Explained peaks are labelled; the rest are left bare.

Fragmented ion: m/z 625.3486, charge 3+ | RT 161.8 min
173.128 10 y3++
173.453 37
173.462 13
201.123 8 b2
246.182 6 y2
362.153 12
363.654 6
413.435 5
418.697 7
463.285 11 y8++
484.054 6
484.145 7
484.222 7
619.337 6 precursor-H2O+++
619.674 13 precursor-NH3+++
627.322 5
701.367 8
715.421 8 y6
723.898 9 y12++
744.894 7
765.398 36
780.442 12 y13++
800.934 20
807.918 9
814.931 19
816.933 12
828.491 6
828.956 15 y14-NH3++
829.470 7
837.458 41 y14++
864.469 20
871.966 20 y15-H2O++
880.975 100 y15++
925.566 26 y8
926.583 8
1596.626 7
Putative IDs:
#1 ISNIQELLPLLEQVVK plus a calcium ion in place of two protons (+37.947 Da), site not determined 0.90
Protein match: Chaperonin GroEL (groL, A0ABV1DBK4) | Location: 225-240 | Precursor neutral mass: 1873.024 Da

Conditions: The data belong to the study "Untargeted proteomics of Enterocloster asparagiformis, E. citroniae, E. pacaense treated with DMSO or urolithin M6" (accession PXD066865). Experimental condition: material: cell lysate; treatment: vehicle (DMSO); time: 4 h. Digestion protease: trypsin. Instrument used: Orbitrap Fusion.